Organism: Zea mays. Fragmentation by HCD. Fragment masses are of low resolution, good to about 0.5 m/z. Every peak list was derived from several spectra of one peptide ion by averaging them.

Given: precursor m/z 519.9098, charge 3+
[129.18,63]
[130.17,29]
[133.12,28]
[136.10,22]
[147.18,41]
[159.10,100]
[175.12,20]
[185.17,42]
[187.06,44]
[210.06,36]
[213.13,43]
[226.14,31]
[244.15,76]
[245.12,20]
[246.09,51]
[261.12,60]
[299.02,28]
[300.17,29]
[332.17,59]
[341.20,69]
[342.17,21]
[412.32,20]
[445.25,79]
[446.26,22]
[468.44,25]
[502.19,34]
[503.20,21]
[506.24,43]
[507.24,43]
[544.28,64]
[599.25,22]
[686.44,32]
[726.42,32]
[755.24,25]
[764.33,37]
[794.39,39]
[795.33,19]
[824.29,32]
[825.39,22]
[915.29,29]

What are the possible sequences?
1) DAVDHGC[Carbamidomethyl]C[Carbamidomethyl]VVLANK [99%]

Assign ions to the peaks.
| m/z | ion |
|---|---|
| 129.18 | y(1)-18 |
| 147.18 | y(1) |
| 159.10 | a(2) |
| 187.06 | b(2) |
| 261.12 | y(2) |
| 332.17 | y(3) |
| 445.25 | y(4) |
| 446.26 | y(4) 13C |
| 544.28 | y(5) |
| 686.44 | y(12)^2 |
| 755.24 | b(7) |
| 915.29 | b(8) |

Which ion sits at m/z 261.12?
m/z 261.12 is assigned as y(2), that is, the last 2 residues (NK), charge 1+.